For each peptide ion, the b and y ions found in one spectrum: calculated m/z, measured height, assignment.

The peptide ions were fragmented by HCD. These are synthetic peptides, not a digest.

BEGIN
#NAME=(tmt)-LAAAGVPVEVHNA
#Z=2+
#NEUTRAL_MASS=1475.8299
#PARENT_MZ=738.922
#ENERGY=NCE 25
#mz;I(rel);Annotation
204.098;40;y2
341.157;760;y3
343.254;190;b1
414.291;70;b2
440.225;240;y4
485.328;70;b3
556.366;90;b4
569.268;80;y5
613.387;90;b5
637.377;930;b11 2+
668.336;10;y6
694.398;1000;b12 2+
712.456;990;b6
765.389;340;y7
908.577;100;b8
921.479;20;y9
992.516;20;y10
1037.619;270;b9
1063.553;30;y11
1134.590;40;y12
1136.688;460;b10
END

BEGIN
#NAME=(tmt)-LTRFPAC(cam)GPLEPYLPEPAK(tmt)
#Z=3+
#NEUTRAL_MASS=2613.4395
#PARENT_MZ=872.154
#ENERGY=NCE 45
#mz;I(rel);Annotation
272.686;80;y3 2+
300.705;50;b3 2+
343.254;110;b1
376.276;520;y1
422.766;10;b5 2+
444.302;90;b2
447.313;230;y2
458.284;30;b6 2+
538.300;70;b7 2+
544.366;1000;y3
566.810;210;b8 2+
600.403;90;b3
615.337;240;b9 2+
671.879;150;b10 2+
673.408;80;y4
736.400;160;b11 2+
747.471;20;b4
770.461;280;y5
784.926;50;b12 2+
883.545;30;y6
915.561;40;b6
1075.592;30;b7
1132.614;120;b8
1143.661;10;y8
1229.666;10;b9
1342.750;20;b10
1471.793;50;b11
END

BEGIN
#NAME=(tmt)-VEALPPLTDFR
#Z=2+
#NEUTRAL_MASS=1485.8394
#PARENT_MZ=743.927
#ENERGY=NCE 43
#mz;I(rel);Annotation
175.119;190;y1
322.187;1000;y2
329.239;150;b1
437.214;20;y3
458.281;420;b2
529.318;510;b3
538.262;10;y4
642.402;310;b4
739.455;10;b5
748.399;20;y6
845.452;110;y7
958.536;20;y8
1029.573;30;y9
1158.615;30;y10
END

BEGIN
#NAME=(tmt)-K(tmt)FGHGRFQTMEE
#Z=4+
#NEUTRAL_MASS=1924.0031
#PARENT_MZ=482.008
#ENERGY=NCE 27
#mz;I(rel);Annotation
148.060;240;y1
277.103;20;y2
381.238;10;b6 3+
472.947;100;b8 3+
506.630;540;b9 3+
550.310;690;b10 3+
593.324;1000;b11 3+
759.441;40;b9 2+
END

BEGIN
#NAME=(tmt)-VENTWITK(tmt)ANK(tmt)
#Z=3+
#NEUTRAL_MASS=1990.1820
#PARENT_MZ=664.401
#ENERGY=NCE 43
#mz;I(rel);Annotation
329.239;920;b1
376.276;580;y1
458.281;910;b2
459.810;170;y4 2+
490.319;520;y2
510.334;250;y5 2+
561.356;880;y3
566.876;150;y6 2+
572.324;720;b3
659.916;150;y7 2+
673.372;1000;b4
715.924;70;b8 2+
767.461;80;y9 2+
831.983;80;y10 2+
859.451;500;b5
972.535;320;b6
1019.661;210;y5
1073.583;120;b7
1132.745;90;y6
END

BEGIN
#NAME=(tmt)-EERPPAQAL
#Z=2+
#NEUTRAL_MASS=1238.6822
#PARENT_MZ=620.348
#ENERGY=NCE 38
#mz;I(rel);Annotation
132.102;302;y1
203.139;270;y2
359.213;397;b1
441.246;95;y8 2+
455.253;365;b6 2+
488.255;365;b2
499.287;238;y5
519.282;984;b7 2+
554.801;428;b8 2+
596.340;1000;y6
644.357;333;b3
752.441;238;y7
881.484;556;y8
909.499;143;b6
END